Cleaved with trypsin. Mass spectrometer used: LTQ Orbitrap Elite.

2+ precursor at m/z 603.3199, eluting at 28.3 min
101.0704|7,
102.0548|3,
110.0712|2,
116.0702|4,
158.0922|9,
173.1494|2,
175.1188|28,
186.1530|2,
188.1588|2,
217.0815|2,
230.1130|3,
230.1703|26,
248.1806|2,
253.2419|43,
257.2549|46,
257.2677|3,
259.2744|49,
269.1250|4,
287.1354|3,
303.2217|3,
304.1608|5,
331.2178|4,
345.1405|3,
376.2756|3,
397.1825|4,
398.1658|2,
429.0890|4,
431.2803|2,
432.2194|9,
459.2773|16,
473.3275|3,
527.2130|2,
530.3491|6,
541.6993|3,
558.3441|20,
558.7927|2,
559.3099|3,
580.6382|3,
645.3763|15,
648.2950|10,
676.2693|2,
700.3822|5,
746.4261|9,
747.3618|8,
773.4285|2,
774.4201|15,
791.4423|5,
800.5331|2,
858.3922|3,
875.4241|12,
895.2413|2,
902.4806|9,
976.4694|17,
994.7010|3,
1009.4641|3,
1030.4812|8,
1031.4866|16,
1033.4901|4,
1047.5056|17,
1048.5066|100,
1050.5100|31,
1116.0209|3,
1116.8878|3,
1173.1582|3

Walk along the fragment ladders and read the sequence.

Charge 2+ and m/z 603.3199 put the neutral mass of the precursor at 1204.625 Da.

Beginning at water plus a proton (19.018), read the y ions from the C-terminus:
y1 175.1188: +156.1010 = R
y2 304.1608: +129.0420 = E
y3 432.2194: +128.0586 = Q
y5 648.2950: +216.0756 = possibly D + T, or E + S
y6 747.3618: +99.0668 = V
y7 875.4241: +128.0623 = Q
Subtract the last y ion from the whole peptide (MH+): 330.21 = T with the terminal +229.16

b series (read from the N-terminus; start 1.007, a proton):
b1 331.2178: +330.2105 = T with the terminal +229.16
b2 459.2773: +128.0595 = Q
b3 558.3441: +99.0668 = V
b4 645.3763: +87.0322 = S
b5 774.4201: +129.0438 = E
b6 902.4806: +128.0605 = Q
Spacing between the final b ion and MH+ minus water: 285.14 = possibly E + R, or V + W

Calculated mass 1204.625 Da; matched peptide [TMT6plex]-TQVSEQER.

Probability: 0.99
Peak assignments: 175.1188 (y1+); 304.1608 (y2+); 432.2194 (y3+); 648.2950 (y5+); 747.3618 (y6+); 875.4241 (y7+); 331.2178 (b1+); 459.2773 (b2+); 558.3441 (b3+); 645.3763 (b4+); 774.4201 (b5+); 902.4806 (b6+); 158.0922 (y1-NH3+); 287.1354 (y2-NH3+); 858.3922 (y7-NH3+); 303.2217 (a1+); 431.2803 (a2+); 530.3491 (a3+); 746.4261 (a5+); 345.1405 (int SEQ); 101.0704 (imm Q); 102.0548 (imm E); 230.1703 (whole tag)